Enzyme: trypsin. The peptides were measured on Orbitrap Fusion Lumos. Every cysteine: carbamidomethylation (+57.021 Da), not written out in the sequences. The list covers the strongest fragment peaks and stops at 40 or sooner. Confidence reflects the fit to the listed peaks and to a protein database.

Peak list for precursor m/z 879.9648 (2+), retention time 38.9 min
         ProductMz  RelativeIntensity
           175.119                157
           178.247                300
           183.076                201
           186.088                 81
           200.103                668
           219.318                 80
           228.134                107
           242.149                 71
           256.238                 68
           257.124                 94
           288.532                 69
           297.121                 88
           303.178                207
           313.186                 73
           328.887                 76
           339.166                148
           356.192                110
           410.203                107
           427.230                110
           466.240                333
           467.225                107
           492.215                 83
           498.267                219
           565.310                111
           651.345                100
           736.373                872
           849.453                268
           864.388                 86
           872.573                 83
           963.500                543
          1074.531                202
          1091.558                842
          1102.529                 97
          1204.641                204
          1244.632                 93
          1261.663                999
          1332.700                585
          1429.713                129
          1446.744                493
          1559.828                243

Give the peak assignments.
y1: 175.119
y2: 303.178
y3: 466.240
y4: 565.310
y6: 736.373
y7: 849.453
y8: 963.500
y9: 1091.558
y10: 1204.641
y11: 1261.663
y12: 1332.700
y13: 1446.744
y14: 1559.828
b2: 200.103
b3: 313.186
b4: 427.230
b5: 498.267
y9-NH3: 1074.531
y11-NH3: 1244.632
y13-NH3: 1429.713
b2-NH3: 183.076
b4-NH3: 410.203
b7-NH3: 651.345
int(NA): 186.088
int(LN): 228.134
int(QL): 242.149
int(QLN): 356.192

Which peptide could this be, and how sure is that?
AQLNAGIQNIGNVYQR
ID confidence: 0.99

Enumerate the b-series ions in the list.
b2, b3, b4 and b5.

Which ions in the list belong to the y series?
y1, y2, y3, y4, y6, y7, y8, y9, y10, y11, y12, y13 and y14.